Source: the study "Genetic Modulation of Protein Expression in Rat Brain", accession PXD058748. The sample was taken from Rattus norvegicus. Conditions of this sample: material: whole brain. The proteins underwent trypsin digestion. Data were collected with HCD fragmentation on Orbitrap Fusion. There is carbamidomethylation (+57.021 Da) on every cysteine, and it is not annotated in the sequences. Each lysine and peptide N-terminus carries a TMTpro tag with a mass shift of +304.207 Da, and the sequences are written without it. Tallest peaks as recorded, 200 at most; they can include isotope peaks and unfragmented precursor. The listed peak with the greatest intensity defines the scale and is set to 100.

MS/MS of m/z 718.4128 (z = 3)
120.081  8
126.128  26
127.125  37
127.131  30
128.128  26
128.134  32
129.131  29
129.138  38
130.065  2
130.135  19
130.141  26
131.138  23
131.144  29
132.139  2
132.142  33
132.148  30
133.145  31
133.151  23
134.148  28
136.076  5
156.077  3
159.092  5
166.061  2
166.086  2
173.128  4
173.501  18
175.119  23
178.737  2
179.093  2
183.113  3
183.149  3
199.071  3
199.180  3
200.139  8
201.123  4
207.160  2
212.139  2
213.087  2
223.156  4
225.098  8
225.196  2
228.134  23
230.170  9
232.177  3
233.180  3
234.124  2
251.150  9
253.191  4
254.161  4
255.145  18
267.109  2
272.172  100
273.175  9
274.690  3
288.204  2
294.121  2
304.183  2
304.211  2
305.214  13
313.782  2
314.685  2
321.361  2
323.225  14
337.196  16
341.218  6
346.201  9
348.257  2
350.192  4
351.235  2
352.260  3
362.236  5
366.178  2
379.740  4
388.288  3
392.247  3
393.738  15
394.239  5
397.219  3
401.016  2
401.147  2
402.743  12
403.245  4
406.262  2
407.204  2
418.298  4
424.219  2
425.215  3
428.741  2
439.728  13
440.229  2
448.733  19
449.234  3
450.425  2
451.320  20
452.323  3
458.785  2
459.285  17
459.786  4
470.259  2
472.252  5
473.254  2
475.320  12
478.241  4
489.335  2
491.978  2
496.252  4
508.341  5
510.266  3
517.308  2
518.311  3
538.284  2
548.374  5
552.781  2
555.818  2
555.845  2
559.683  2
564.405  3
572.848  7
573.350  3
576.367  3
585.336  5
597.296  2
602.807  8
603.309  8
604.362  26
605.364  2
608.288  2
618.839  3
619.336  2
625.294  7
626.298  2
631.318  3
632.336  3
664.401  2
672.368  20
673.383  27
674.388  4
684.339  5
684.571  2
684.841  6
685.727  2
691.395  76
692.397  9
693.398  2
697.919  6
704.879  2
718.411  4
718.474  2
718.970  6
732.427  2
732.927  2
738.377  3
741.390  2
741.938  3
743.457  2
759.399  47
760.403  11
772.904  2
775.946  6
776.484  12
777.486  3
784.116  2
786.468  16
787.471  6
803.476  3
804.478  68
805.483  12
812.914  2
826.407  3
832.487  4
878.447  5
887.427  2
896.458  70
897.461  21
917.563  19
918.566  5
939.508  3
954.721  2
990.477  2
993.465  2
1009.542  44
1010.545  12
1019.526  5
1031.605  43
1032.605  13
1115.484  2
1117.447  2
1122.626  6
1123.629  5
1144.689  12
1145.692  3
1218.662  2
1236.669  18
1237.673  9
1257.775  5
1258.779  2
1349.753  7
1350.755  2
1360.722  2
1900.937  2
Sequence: GLESIINIIHSSLAEPR (very strong, 99%)
Molecular formula: C89[13C]7H162N24[15N]2O29; Monoisotopic mass: 2152.2177 Da; Mass error: -0.5 ppm; Bond coverage: 15 of 16; Observed mass: 2152.217 Da; Stretches of unproven order: A14-E15
Fragment matches: 126.13 [tag reporter]; 127.13 [tag reporter]; 127.13 [tag reporter]; 128.13 [tag reporter]; 128.13 [tag reporter]; 129.13 [tag reporter]; 129.14 [tag reporter]; 130.14 [tag reporter]; 130.14 [tag reporter]; 131.14 [tag reporter]; 131.14 [tag reporter]; 132.14 [tag reporter]; 132.14 [tag reporter]; 132.15 [tag reporter]; 133.15 [tag reporter]; 133.15 [tag reporter]; 134.15 [tag reporter]; 173.13 [int. SI-28]; 175.12 [y1]; 183.11 [int. SI-18]; 200.14 [int. IN-28]; 201.12 [int. SI]; 223.16 [int. IH-28]; 225.10 [int. HS]; 228.13 [int. IN]; 251.15 [int. IH]; 254.16 [y2-18]; 255.15 [y2-17]; 272.17 [y2]; 273.18 [y2 iso1]; 305.21 [cleaved tag]; 341.22 [int. IIN]; 362.24 [b1]; 425.22 [int. IHSS]; 439.73 [y8-18^2]; 440.23 [y8-18^2 iso1]; 448.73 [y8^2]; 449.23 [y8^2 iso1]; 472.25 [y4]; 473.25 [y4 iso1]; 475.32 [b2]; 576.37 [a3]; 585.34 [y5]; 604.36 [b3]; 605.36 [b3 iso1]; 618.84 [y11^2]; 619.34 [y11^2 iso1]; 672.37 [y6]; 673.38 [b4-18]; 674.39 [b4-18 iso1]; 691.40 [b4]; 692.40 [b4 iso1]; 693.40 [b4 iso2]; 697.92 [b10^2]; 718.41 [prec^3]; 732.43 [b11-18^2]; 732.93 [b11-18^2 iso1]; 741.39 [y7-18]; 759.40 [y7]; 760.40 [y7 iso1]; 775.95 [b12-18^2]; 776.48 [a5]; 777.49 [a5 iso1]; 786.47 [b5-18]; 787.47 [b5-18 iso1]; 804.48 [b5]; 805.48 [b5 iso1]; 832.49 [b13-18^2]; 878.45 [y8-18]; 896.46 [y8]; 897.46 [y8 iso1]; 917.56 [b6]; 918.57 [b6 iso1]; 1009.54 [y9]; 1010.55 [y9 iso1]; 1031.61 [b7]; 1032.61 [b7 iso1]; 1122.63 [y10]; 1123.63 [y10 iso1]; 1144.69 [b8]; 1145.69 [b8 iso1]; 1218.66 [y11-18]; 1236.67 [y11]; 1237.67 [y11 iso1]; 1257.78 [b9]; 1258.78 [b9 iso1]; 1349.75 [y12]; 1350.76 [y12 iso1]